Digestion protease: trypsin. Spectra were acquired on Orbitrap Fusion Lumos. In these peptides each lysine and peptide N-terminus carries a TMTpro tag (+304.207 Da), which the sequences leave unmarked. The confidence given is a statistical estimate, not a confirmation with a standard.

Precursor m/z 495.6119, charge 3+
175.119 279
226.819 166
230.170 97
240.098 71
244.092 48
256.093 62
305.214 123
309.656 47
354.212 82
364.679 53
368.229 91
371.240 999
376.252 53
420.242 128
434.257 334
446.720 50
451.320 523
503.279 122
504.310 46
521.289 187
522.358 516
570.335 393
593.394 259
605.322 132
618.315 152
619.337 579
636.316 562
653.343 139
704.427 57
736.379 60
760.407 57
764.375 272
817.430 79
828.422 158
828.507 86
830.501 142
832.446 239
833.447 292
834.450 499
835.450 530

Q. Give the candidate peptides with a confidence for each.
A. ESDQQAAK
Match probability: 0.99

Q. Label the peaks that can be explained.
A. 636.316 (b3) | 451.320 (y1) | 522.358 (y2) | 434.257 (b1) | 764.375 (b4) | 593.394 (y3) | 521.289 (b2) | 305.214 (cleaved tag) | 503.279 (b2-H2O) | 736.379 (a4) | 704.427 (y4-NH3)